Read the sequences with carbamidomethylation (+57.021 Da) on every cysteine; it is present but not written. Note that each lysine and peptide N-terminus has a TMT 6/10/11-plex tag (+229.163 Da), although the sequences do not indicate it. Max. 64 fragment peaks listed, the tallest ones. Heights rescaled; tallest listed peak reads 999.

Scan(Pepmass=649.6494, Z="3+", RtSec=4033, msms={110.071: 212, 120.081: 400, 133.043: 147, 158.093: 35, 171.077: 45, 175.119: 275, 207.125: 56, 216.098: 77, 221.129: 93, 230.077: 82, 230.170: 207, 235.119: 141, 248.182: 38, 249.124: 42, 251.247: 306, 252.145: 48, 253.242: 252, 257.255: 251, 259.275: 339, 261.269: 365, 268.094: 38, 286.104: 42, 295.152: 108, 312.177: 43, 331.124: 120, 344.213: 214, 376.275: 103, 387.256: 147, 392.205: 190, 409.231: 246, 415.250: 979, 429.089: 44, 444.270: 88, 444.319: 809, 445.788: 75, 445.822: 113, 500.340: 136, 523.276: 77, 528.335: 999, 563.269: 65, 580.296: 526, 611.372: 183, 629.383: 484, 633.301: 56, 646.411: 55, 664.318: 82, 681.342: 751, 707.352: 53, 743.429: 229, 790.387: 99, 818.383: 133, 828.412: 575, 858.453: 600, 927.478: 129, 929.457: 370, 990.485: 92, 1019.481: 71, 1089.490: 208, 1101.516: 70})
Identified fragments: 175.119 (y1), 312.177 (y2), 409.231 (y3), 523.276 (y4), 580.296 (y5), 681.342 (y6), 828.412 (y7), 929.457 (y8), 1089.490 (y9), 344.213 (b1), 415.250 (b2), 528.335 (b3), 629.383 (b4), 743.429 (b5), 858.453 (b6), 158.093 (y1-NH3), 295.152 (y2-NH3), 392.205 (y3-NH3), 563.269 (y5-NH3), 664.318 (y6-NH3), 611.372 (b4-H2O), 1101.516 (b8-H2O), 387.256 (a2), 500.340 (a3), 207.125 (internal PH-CO), 216.098 (internal TN), 221.129 (internal TF-CO), 230.077 (internal ND), 235.119 (internal PH), 249.124 (internal TF), 331.124 (internal TND), 110.071 (imm(H)), 120.081 (imm(F)), 133.043 (imm(C(cam))), 230.170 (cleaved tag)
First choice: NAITNDCTFTGNPHR - very high
Chemical formula: C78[13C]4H128N25[15N]O27S; Calculated monoisotopic mass: 1945.9267 Da; Precursor error: -0.2 ppm; Protein: Uncharacterized protein (MGAL_10B025067, A0A8B6BDZ2); Position in protein: 69-83; Neutral mass: 1945.926 Da

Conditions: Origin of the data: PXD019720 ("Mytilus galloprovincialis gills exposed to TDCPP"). The sample material stems from Mytilus galloprovincialis. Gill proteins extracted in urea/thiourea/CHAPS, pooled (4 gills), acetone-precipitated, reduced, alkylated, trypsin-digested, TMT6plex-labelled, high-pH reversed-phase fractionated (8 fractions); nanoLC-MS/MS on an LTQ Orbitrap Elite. The sample: run type: fraction series; material: gills; mixed conditions: control, solvent control (acetone) and TDCPP 10 µg/L at 7 and 28 days; extract: high pH reversed-phase peptide fraction; fraction: fraction 7. The digesting enzyme was trypsin. Mass spectrometer used: LTQ Orbitrap Elite.